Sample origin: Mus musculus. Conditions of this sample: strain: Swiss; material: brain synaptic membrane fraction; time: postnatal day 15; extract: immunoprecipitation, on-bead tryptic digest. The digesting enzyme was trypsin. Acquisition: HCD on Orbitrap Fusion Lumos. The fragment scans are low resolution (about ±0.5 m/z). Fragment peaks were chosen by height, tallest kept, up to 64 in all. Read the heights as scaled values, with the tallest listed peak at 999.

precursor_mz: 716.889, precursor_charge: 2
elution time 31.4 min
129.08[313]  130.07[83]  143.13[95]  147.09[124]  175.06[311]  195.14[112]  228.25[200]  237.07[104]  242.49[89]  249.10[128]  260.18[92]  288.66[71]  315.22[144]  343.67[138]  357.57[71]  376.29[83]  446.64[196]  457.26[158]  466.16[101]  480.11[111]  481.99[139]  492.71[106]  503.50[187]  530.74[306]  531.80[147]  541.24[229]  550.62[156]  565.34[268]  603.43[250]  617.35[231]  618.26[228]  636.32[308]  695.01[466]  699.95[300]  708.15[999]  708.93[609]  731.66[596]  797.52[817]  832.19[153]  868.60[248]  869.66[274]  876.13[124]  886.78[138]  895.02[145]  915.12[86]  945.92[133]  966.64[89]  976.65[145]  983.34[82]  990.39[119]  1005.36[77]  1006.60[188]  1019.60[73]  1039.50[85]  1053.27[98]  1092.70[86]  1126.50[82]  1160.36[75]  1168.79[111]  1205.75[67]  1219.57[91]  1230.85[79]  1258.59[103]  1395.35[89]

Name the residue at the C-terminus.
Arginine, R.

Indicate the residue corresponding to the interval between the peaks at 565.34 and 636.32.
For a gap of 70.98, the match is alanine (A), with residue mass 71.04.

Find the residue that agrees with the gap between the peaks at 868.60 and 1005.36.
Measured gap 136.76 versus residue mass 137.06: a match to histidine (H).

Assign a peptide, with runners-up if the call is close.
  VQSLHAPPPSMIR: 99%

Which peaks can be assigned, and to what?
y1 = 175.06 | b2 = 228.25 | b3 = 315.22 | y9(2+) = 503.50 | b5 = 565.34 | y5 = 603.43 | b6 = 636.32 | prec-H2O(2+) = 708.15 | y7 = 797.52 | y8 = 868.60 | y9 = 1005.36 | y11 = 1205.75 | a12 = 1230.85 | b12 = 1258.59

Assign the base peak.
That's prec-H2O(2+) at m/z 708.15, in other words the whole peptide after loss of water.

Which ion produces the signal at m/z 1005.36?
It is y9 at m/z 1005.36: the last 9 residues (HAPPPSMIR), charge 1+.

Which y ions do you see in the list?
y1, y5, y7, y8, y9 and y11.

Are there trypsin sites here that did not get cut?
No.